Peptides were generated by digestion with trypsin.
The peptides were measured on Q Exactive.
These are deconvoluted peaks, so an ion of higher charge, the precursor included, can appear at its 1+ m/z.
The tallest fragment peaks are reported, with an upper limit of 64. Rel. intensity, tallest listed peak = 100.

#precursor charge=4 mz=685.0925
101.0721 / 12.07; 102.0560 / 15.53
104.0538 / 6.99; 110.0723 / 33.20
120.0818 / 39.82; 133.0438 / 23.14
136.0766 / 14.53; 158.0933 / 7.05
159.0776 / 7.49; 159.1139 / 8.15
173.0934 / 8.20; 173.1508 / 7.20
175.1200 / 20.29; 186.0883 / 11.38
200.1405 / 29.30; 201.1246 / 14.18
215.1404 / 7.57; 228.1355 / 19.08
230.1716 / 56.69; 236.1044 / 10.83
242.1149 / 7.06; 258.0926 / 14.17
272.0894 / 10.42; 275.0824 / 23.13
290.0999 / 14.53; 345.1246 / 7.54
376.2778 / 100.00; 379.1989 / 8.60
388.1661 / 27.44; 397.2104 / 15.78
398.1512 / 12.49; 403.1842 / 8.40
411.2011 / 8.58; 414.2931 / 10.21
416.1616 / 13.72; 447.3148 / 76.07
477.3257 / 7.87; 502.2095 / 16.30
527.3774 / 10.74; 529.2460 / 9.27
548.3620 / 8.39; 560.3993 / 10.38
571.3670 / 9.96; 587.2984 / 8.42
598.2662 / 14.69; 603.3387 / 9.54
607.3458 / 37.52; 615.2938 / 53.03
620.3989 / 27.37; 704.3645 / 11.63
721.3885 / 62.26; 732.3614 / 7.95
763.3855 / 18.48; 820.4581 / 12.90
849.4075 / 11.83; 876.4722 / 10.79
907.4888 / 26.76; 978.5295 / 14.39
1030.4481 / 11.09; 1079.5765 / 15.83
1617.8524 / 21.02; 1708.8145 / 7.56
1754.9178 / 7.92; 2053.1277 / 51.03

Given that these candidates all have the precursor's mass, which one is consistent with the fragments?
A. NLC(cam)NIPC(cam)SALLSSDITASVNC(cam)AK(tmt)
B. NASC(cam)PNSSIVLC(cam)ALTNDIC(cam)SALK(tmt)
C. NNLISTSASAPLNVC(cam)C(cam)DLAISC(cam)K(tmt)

Candidate A. The b and y ions that match come to 13 for A, 4 for B and 1 for C.

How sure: 99%
Annotated peaks: 376.28 is y1, 447.31 is y2, 721.39 is y4, 230.17 is tag ion, 615.29 is b5, 607.35 is y3, 200.14 is a2, 388.17 is b3, 907.49 is y6, 133.04 is imm C(cam), 275.08 is int C(cam)N, 228.14 is b2, 502.21 is b4, 1079.58 is y8, 598.27 is b5-NH3, 290.10 is int SSD, 978.53 is y7, 201.12 is int LS, 258.09 is int PC(cam), 416.16 is int PC(cam)SA, 820.46 is y5, 704.36 is y4-NH3, 1030.45 is b9, 272.09 is int SSD-H2O, 529.25 is int PC(cam)SAL, 587.30 is a5, 403.18 is int LSSD, 173.09 is int TA, 215.14 is int IT, 345.12 is int PC(cam)S, 159.08 is int SA